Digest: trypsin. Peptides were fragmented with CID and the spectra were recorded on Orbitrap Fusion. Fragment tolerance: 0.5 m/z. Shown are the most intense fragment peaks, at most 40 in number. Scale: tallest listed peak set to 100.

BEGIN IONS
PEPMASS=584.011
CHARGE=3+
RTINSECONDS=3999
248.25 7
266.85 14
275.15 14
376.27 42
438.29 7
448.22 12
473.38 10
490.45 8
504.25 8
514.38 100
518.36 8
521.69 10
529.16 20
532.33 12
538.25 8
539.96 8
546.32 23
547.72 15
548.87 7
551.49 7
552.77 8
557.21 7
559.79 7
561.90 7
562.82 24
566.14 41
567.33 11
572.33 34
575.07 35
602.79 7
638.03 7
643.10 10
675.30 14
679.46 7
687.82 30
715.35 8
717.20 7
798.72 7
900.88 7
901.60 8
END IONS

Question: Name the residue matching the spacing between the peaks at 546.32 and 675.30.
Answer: The distance between the peaks is 128.98, which fits the residue mass of glutamate (E), 129.04.

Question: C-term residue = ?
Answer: K (lysine).

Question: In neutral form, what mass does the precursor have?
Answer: Take the m/z, subtract 1.00728, multiply what remains by 3, and you get 1749.011 Da.

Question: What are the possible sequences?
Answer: [TMT6plex]-AISTIC[Carbamidomethyl]SLEK[Acetyl]K[TMT6plex], 0.98

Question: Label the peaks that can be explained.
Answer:
  376.27 y1
  518.36 y6²⁺
  529.16 b8-H2O²⁺ or y2-NH3
  538.25 b8²⁺
  546.32 y2
  575.07 y7²⁺
  602.79 b9²⁺
  675.30 y3
  687.82 b10²⁺
  715.35 b5

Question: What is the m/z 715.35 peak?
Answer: m/z 715.35, ion b5, the first 5 residues (AISTI), charge 1+.

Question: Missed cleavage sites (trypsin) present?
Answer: No missed sites.